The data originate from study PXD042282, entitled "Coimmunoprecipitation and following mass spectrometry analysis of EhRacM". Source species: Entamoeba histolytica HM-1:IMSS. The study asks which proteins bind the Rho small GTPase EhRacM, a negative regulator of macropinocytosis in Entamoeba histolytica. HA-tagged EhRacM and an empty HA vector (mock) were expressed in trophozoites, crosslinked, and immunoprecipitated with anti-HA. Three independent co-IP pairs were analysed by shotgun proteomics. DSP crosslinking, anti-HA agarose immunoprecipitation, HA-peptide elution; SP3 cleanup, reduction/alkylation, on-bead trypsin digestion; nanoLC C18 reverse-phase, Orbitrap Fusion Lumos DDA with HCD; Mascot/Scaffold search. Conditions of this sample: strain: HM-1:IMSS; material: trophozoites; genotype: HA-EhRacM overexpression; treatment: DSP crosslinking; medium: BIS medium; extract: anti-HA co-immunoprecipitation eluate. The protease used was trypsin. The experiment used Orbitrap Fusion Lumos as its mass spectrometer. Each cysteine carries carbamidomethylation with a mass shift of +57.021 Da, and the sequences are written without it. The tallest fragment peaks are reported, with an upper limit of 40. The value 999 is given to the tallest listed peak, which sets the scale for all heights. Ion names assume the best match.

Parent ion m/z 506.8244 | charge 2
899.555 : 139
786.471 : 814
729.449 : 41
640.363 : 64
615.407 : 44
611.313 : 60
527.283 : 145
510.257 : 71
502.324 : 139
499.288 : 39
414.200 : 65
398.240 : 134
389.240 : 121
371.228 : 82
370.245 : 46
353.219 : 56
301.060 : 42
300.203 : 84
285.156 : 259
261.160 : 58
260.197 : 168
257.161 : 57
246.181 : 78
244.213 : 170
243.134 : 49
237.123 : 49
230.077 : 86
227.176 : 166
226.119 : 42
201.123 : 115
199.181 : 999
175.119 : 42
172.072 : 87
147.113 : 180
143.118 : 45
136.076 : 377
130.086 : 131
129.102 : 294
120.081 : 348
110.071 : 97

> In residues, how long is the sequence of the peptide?
Length: 9 residues.

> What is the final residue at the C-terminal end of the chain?
K = lysine.

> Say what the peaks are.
[(147.113, "y1 +K"), (260.197, "y2 +L"), (389.240, "y3 +E"), (502.324, "y4 +I"), (615.407, "y5 +I"), (729.449, "y6 +N"), (786.471, "y7 +G"), (899.555, "y8 +I"), (227.176, "b2 +LI"), (398.240, "b4 +GN"), (129.102, "y1-H2O"), (130.086, "y1-NH3"), (371.228, "y3-H2O"), (199.181, "a2"), (370.245, "a4"), (172.072, "internal GN"), (243.134, "internal IE"), (285.156, "internal IGN")]

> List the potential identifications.
LIGNIIELK - 0.99

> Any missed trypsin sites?
Missed cleavages: none.

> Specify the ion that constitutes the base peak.
The identity of the m/z 199.181 peak is a2: the first 2 residues (LI), charge 1+, minus CO.